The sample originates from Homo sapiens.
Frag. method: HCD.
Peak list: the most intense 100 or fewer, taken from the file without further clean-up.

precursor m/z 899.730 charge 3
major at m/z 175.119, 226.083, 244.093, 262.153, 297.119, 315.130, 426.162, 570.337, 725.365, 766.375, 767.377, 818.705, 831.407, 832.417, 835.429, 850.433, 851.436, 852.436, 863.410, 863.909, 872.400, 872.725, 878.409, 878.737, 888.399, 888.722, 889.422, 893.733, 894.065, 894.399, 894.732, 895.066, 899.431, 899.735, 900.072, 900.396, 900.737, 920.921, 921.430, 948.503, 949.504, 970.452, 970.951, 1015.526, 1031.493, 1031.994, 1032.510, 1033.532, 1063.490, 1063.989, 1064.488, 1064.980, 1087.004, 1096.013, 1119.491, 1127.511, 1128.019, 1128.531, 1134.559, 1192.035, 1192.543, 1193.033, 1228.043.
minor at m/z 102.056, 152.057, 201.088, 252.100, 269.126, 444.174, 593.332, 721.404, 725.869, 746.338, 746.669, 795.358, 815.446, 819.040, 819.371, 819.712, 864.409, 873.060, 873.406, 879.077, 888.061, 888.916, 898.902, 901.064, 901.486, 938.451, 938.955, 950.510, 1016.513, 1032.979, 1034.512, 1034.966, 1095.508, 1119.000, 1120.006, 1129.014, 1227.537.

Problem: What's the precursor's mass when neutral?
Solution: Computed: 2696.168 Da. Method: (m/z − 1.00728) × 3.

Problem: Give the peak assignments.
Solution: {"102.056": "a1", "175.119": "y1", "226.083": "b2-H2O", "244.093": "b2", "297.119": "b3-H2O", "315.130": "b3", "426.162": "b4-H2O", "444.174": "b4", "570.337": "y5", "725.365": "y13++", "725.869": "y13++ isotope", "818.705": "y22+++", "819.040": "y22+++ isotope", "819.371": "y22+++ 2nd isotope", "819.712": "y22+++ 3rd isotope", "831.407": "y15-CH4SO++", "863.410": "y15++", "863.909": "y15++ isotope", "864.409": "y15++ 2nd isotope", "878.409": "p-CH4SO+++", "878.737": "p-CH4SO+++ isotope", "879.077": "p-CH4SO+++ 2nd isotope", "893.733": "p-H2O+++", "894.065": "p-H2O+++ isotope", "894.399": "p-H2O+++ 2nd isotope", "894.732": "p-H2O+++ 3rd isotope", "899.735": "p+++", "900.072": "p+++ isotope", "920.921": "y16++", "921.430": "y16++ isotope", "938.451": "y17-CH4SO++", "938.955": "y17-CH4SO++ isotope", "970.452": "y17++", "970.951": "y17++ isotope", "1031.493": "y19-CH4SO++", "1031.994": "y19-CH4SO++ isotope", "1034.966": "y18++", "1063.490": "y19++", "1063.989": "y19++ isotope", "1064.488": "y19++ 2nd isotope", "1064.980": "y19++ 3rd isotope", "1119.000": "y20-NH3++", "1127.511": "y20++", "1128.019": "y20++ isotope", "1128.531": "y20++ 2nd isotope", "1192.035": "y21++", "1192.543": "y21++ isotope"}

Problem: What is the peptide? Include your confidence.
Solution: ENAEQGEVDM(ox)ESHRNANAEPAVQR (prob. 0.90)